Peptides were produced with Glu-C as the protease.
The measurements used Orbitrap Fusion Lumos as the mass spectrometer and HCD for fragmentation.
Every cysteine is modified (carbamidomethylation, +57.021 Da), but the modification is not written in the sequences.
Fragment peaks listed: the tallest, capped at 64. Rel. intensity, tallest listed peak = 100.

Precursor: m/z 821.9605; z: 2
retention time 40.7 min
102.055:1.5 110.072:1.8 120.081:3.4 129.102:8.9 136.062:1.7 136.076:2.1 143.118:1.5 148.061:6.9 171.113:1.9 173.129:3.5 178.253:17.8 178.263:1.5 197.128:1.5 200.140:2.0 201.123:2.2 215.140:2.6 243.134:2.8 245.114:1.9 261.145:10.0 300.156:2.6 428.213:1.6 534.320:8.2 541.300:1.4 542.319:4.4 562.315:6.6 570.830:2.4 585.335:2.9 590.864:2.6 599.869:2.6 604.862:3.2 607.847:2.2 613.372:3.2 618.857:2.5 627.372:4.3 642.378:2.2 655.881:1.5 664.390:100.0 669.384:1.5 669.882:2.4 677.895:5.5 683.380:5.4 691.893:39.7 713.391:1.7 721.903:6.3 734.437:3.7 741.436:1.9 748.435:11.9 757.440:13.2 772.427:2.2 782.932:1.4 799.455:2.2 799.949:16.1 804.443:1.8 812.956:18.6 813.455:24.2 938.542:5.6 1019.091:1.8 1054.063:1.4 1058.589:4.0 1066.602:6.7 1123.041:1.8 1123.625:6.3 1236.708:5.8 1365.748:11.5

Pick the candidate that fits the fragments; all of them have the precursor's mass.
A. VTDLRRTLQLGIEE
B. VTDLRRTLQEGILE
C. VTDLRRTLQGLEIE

Answer C: VTDLRRTLQGLEIE.

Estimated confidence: 0.99
Matched peaks: y(11)(2+) (664.390), b(12)(2+) (691.893), prec-NH3(2+) (813.455), prec-H2O(2+) (812.956), b(13)(2+) (748.435), b(12)-NH3 (1365.748), y(2) (261.145), y(1) (148.061), b(9)-NH3 (1066.602), b(10)-NH3(2+) (562.315), y(12)(2+) (721.903), b(10)-NH3 (1123.625), b(11)-NH3 (1236.708), b(8)-NH3 (938.542), b(12)-NH3(2+) (683.380), b(9)(2+) (542.319), b(11)(2+) (627.372), y(9) (1058.589), a(2) (173.129), b(5) (585.335), y(2)-H2O (243.134), int GLE (300.156), int TL (215.140), b(11)-NH3(2+) (618.857), b(10)(2+) (570.830), y(10)(2+) (607.847), b(2) (201.123), y(13)(2+) (772.427), int GL (171.113), b(6) (741.436), y(12)-NH3(2+) (713.391), int QGLE (428.213), int GL-CO (143.118), y(11)-NH3(2+) (655.881), imm E (102.055), int TL-H2O (197.128)